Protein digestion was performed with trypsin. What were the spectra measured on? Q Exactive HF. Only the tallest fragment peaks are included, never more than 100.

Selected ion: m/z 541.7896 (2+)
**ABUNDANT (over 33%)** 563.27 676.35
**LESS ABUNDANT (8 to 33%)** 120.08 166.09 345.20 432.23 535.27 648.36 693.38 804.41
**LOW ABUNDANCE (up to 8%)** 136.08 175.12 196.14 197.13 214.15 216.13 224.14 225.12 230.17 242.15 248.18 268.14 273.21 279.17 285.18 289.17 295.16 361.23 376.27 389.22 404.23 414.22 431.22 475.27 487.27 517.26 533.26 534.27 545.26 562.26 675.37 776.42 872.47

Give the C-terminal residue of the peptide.
F = phenylalanine.

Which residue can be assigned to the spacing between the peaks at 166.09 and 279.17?
Between the peaks lies a gap of 113.08, matching leucine or isoleucine (L/I), for which the residue mass is 113.08.

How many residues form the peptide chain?
Residue count: 7.

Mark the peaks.
- 563.27: b3
- 676.35: b4
- 432.23: b2
- 120.08: imm. F
- 535.27: a3
- 804.41: b5
- 166.09: y1
- 648.36: a4
- 345.20: b1
- 230.17: intact tag
- 776.42: a5
- 279.17: y2
- 545.26: b3-H2O
- 404.23: a2
- 242.15: internal IQ
- 214.15: internal IQ-CO
- 414.22: b2-H2O
- 389.22: y3-H2O

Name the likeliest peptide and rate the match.
(tmt)-DSMIQLF (confidence 0.99)

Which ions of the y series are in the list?
y1 and y2.